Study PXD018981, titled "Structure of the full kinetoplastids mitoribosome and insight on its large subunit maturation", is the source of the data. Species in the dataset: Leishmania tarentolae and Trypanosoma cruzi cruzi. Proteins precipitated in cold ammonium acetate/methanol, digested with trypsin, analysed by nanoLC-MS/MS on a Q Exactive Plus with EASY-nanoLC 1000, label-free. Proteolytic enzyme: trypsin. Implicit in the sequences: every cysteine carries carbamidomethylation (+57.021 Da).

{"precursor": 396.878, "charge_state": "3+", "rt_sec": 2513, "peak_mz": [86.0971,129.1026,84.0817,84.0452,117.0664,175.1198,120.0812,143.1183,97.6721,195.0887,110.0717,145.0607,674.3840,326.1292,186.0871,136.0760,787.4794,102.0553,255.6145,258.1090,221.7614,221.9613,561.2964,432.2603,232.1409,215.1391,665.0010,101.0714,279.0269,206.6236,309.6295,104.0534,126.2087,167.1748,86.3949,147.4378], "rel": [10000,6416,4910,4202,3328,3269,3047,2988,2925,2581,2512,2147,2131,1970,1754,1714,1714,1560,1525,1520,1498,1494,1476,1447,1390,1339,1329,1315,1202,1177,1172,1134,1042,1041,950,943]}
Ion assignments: y1 = 175.1198, y3 = 432.2603, y4 = 561.2964, y5 = 674.3840, y6 = 787.4794, b2 = 145.0607, a2 = 117.0664, immonium E-H2O = 84.0452, immonium K-NH3 = 84.0817, immonium L/I = 86.0971, immonium Q = 101.0714, immonium E = 102.0553
Suggested sequence: SGQELLEKER (firm)
Theoretical neutral mass: 1187.6146 Da
Explained intensity: 46%
Backbone bonds with an ion: 6 of 9
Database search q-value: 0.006
Precursor neutral mass: 1187.612 Da
Order not shown by the fragments: S1-G2, Q3-E4, K8-E9